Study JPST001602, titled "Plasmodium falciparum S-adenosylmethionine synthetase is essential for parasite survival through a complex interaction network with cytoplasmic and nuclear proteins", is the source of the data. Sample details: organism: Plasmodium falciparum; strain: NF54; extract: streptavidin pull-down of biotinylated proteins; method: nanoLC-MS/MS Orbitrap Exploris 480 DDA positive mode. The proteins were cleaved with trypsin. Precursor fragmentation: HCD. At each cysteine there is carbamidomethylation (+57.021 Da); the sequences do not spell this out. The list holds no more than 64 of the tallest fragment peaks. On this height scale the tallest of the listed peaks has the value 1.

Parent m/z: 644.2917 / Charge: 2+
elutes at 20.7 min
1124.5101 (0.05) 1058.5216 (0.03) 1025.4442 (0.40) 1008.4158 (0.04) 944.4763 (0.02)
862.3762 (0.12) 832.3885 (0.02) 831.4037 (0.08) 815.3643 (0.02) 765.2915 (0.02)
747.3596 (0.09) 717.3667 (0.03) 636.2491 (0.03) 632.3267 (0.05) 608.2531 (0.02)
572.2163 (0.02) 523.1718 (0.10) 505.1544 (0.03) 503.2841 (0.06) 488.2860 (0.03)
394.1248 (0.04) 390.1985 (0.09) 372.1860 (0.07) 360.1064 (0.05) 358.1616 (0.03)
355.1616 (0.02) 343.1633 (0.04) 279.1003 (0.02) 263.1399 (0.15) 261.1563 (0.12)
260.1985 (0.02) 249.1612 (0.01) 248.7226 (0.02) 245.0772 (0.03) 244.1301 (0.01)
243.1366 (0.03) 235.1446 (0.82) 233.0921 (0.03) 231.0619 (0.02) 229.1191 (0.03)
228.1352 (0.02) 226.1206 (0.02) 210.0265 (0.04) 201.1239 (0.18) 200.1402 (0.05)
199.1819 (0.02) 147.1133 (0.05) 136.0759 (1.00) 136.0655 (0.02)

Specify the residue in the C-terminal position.
K, that is, lysine.

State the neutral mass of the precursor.
The calculation (m/z − 1.00728) × 2 returns 1286.569 Da.

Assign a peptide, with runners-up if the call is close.
YVYDDEIENK
Confidence in the match: high

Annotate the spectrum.
136.0759 → immonium Y
147.1133 → y(1)
231.0619 → DD internal
235.1446 → a(2)
243.1366 → EI internal
244.1301 → y(2)-NH3
245.0772 → DE internal
261.1563 → y(2)
263.1399 → b(2)
279.1003 → YD internal
358.1616 → DEI internal
360.1064 → DDE internal
372.1860 → y(3)-H2O
390.1985 → y(3)
394.1248 → YDD internal
503.2841 → y(4)
523.1718 → YDDE internal
632.3267 → y(5)
747.3596 → y(6)
862.3762 → y(7)
1008.4158 → y(8)-NH3
1025.4442 → y(8)
1124.5101 → y(9)

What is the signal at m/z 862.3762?
You are looking at y(7) at m/z 862.3762, which corresponds to the last 7 residues (DDEIENK), charge 1+.

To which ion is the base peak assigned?
m/z: 136.0759 | Ion: immonium Y | Description: the immonium ion of tyrosine

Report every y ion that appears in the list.
y1, y2, y3, y4, y5, y6, y7, y8 and y9.